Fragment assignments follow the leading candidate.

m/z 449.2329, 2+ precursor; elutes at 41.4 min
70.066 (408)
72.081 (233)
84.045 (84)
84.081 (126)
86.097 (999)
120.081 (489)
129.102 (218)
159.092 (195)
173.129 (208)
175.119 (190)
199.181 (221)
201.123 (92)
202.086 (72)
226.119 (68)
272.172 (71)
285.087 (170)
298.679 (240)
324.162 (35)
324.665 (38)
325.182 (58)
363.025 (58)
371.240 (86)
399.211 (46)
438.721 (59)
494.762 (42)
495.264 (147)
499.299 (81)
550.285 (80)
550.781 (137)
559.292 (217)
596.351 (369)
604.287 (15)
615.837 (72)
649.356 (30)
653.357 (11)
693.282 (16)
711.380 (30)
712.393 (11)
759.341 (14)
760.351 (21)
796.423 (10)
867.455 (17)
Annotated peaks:
  175.119 y1
  272.172 y2
  371.240 y3
  499.299 y4
  596.351 y5
  298.679 y5 2+
  711.380 y6
  70.066 immonium P
  72.081 immonium V
  84.045 immonium Q-NH3
  159.092 immonium W
Sequences that fit:
* WDPQVPR: 99%
Modified residues: none
Calculated monoisotopic mass: 896.4505 Da
Precursor error: +0.9 ppm
Intensity explained: 34%
Bond coverage: 6 of 6
Organism: Mus musculus
Measured neutral mass: 896.451 Da
Stretches of unproven order: none

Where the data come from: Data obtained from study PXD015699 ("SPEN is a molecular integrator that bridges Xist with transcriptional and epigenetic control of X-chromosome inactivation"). organism=Mus musculus. Recorded for this sample: material: nuclear extract; extract: GFP-trap immunoprecipitate. Protease used: trypsin. Instrument: Q Exactive HF-X; fragmentation: HCD.